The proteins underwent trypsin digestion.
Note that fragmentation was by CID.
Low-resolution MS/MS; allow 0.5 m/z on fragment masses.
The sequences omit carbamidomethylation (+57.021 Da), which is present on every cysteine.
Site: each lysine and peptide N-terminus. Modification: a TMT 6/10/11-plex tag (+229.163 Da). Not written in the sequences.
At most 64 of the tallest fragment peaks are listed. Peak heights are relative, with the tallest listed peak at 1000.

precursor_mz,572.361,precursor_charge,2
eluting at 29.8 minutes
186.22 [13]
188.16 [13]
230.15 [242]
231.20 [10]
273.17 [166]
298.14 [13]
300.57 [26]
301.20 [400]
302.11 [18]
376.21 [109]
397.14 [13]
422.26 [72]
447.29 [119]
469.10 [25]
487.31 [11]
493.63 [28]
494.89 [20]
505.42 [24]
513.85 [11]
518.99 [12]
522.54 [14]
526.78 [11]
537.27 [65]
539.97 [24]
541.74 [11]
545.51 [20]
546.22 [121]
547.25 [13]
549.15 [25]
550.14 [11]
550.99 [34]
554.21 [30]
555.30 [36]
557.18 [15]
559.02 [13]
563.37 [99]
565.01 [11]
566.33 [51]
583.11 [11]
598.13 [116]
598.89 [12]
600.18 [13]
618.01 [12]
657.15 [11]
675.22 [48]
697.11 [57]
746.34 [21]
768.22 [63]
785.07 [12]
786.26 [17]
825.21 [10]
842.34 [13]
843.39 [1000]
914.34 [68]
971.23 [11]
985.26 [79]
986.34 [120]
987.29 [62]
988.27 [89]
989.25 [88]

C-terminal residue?
Lysine, K.

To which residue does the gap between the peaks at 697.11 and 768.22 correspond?
Subtraction gives 71.11, which matches the residue mass of alanine (A) (71.04).

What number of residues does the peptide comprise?
Length: 7 residues.

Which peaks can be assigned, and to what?
376.21 = y1 +K, 447.29 = y2 +A, 546.22 = y3 +V, 675.22 = y4 +E, 746.34 = y5 +A, 843.39 = y6 +P, 422.26 = y6++, 301.20 = b1 +A, 469.10 = b3 +PA, 598.13 = b4 +E, 697.11 = b5 +V, 768.22 = b6 +A, 273.17 = a1, 563.37 = precursor-H2O++, 547.25 = y3 13C

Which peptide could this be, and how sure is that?
1. APAEVAK (prob. 99%)

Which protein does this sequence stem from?
Splicing factor, arginine/serine-rich 19 (Scaf1, Q5U4C3), residues 830 to 836.

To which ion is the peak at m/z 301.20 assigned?
Identity of m/z 301.20: b1 - the first residue (A), charge 1+.

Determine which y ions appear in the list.
y1, y2, y3, y4, y5 and y6.